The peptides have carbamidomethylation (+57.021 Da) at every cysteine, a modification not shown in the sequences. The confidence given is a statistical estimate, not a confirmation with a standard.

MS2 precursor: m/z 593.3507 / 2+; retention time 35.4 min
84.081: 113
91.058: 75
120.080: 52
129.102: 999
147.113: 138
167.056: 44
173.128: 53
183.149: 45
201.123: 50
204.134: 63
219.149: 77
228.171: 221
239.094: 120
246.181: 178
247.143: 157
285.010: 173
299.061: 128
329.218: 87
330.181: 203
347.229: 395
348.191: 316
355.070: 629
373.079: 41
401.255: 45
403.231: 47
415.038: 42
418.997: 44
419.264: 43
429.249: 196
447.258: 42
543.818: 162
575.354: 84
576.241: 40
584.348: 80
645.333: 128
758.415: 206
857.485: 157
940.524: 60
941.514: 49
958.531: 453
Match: VKTVLNQQAGK
Match confidence: very strong, 99%
Could also be: -
Modified residues: none
Matched intensity: 51%
Cleavages seen: 8 of 10
Protein: Large ribosomal subunit protein uL29 (rpmC, Q9HWE3)
Protein positions: 53-63
Taxon: Pseudomonas aeruginosa
Neutral mass: 1184.687 Da
Peak assignments:
immonium K-NH3: 84.081
y1-H2O: 129.102
y1: 147.113
y2: 204.134
b2: 228.171
b3: 329.218
y4: 403.231
y8++: 429.249
y10++: 543.818
prec-H2O++: 584.348
y6: 645.333
y7: 758.415
y8: 857.485
y9-H2O: 940.524
y9-NH3: 941.514
y9: 958.531

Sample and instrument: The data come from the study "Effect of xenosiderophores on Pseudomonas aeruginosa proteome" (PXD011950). This one is from Pseudomonas aeruginosa PAO1. Experimental condition: strain: PAO1; material: cell lysate; medium: iron-starvation medium. The proteins underwent trypsin digestion. The mass spectrometer was Q Exactive.